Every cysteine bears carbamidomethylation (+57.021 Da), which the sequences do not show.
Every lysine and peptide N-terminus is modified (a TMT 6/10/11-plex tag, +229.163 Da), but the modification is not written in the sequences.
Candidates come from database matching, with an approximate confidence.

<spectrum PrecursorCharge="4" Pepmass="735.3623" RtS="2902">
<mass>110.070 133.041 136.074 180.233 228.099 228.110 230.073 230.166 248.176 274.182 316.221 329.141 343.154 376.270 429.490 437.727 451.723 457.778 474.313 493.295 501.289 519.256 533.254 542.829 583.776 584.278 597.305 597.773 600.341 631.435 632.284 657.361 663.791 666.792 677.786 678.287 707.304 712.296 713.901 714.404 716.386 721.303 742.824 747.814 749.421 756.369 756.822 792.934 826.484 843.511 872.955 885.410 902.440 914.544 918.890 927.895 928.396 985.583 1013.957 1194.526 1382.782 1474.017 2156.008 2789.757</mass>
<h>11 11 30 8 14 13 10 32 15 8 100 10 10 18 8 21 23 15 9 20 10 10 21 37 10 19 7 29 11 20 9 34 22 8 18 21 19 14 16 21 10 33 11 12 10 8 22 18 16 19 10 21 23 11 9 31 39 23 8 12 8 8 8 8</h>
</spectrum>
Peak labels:
mz,ion
133.041,imm(C(cam))
136.074,imm(Y)
230.073,ND internal
230.166,cleaved tag
316.221,y3++
329.141,NDV internal
343.154,LND internal
376.270,y1
451.723,b6++
457.778,y6++
493.295,y7++
501.289,b2
533.254,b7++
542.829,y8++
597.773,b8++
600.341,y9++
631.435,y3
657.361,y10++
677.786,b9++
678.287,b9++ isotope
712.296,b10-H2O++
713.901,y11++
714.404,y11++ isotope
721.303,b10++
747.814,b11-H2O++
749.421,y12++
756.369,b5-NH3
756.822,b11++
792.934,y13++
826.484,y5-NH3
843.511,y5
872.955,y14++
885.410,b6-NH3
902.440,b6
914.544,y6
918.890,b14-H2O++
927.895,b14++
928.396,b14++ isotope
985.583,y7
Call: RDQSGEYECSALNDVAAPDVRK
Probability: 0.99
Not ruled out: none close
Modified residues: only the fixed ones
Formula: C117[13C]8H202N34[15N]2O43S
Error: -15.5 ppm
Bonds covered: 15 of 21
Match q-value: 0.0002
Neutral mass: 2937.420 Da
Residues whose order the peaks leave open: R1-D2, Q3-E6, P18-D19, V20-R21

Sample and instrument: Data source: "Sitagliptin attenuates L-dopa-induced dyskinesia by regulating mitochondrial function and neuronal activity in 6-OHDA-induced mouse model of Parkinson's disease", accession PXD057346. Sample from Mus musculus. Sample details: run type: fraction series; material: striatum; mixed conditions: vehicle + L-dopa and sitagliptin + L-dopa; fraction: fraction 07. Digestion was done with trypsin. Fragment spectra were generated by HCD and measured on Orbitrap Exploris 240.